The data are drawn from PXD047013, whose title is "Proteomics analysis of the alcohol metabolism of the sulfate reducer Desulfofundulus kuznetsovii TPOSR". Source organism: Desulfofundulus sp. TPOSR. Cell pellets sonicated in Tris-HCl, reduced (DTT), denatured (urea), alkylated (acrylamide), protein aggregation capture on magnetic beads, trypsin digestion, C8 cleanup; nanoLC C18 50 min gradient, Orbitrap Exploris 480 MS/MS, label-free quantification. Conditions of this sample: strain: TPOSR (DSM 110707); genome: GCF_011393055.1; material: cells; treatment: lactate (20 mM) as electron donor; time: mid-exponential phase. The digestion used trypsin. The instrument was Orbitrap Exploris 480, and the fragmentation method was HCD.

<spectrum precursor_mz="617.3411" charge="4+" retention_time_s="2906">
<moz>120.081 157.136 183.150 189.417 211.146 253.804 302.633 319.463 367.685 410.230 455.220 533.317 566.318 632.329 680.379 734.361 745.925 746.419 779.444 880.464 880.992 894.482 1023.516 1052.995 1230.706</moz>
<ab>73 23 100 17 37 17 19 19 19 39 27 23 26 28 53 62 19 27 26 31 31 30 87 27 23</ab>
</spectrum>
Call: FTTRNNIEFIVDSLEKVEALK
Assignment confidence: 0.60
Peak identities: immonium F (120.081), b6++ (367.685), y10++ (566.318), b6+ (734.361), y13++ (745.925), y11+ (1230.706)